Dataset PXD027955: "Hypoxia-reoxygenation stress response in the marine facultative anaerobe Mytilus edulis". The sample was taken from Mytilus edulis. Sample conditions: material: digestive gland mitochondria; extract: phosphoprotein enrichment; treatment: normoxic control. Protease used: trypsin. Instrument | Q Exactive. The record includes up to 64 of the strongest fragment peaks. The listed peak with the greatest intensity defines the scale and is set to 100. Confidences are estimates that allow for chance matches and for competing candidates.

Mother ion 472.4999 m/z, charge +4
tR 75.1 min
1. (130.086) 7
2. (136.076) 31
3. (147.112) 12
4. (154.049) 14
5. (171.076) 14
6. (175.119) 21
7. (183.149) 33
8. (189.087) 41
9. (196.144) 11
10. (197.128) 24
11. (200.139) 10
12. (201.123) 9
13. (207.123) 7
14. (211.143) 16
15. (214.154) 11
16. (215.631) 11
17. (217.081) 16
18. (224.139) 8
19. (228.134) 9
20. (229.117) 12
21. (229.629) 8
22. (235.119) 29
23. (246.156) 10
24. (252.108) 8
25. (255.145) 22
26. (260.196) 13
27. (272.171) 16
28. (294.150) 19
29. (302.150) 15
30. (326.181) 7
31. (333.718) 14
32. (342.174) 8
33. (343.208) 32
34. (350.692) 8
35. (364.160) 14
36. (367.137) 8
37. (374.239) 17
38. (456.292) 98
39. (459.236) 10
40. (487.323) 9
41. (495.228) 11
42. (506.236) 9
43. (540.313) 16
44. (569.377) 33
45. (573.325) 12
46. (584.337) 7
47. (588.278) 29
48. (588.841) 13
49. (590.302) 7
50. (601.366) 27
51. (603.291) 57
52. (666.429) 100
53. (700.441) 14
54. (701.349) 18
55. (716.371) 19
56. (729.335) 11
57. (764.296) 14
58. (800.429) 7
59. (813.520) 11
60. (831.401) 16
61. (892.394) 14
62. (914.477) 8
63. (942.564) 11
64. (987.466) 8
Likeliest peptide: SEYSFHNDKIPIIAPR
Reliability: 0.90
Other contenders: none found
Modifications: none | Elemental formula: C86H131N23O25 | Mass error: +1.0 ppm | Cleavages seen: 7 of 15 | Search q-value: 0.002 | Protein: Uncharacterized protein (MEDL_34358, A0A8S3SL27) | Protein positions: 309-324 | Taxon: Mytilus edulis | Measured neutral mass: 1885.970 Da | Order not shown by the fragments: S1-E2, Y3-I10
Ions assigned:
136.076,Imm-Y
175.119,y1
189.087,a2
217.081,b2
255.145,y2-17
272.171,y2
326.181,y3-17
333.718,y6^2+
343.208,y3
367.137,internal HND
456.292,y4
495.228,internal HNDK
569.377,y5
666.429,y6
Likely interfering peptide: QIPHELVNINLK [z=3] - y1 147.112, y2 260.196, y3 374.239, y4 487.323, y5 601.366, y7 813.520, y8 942.564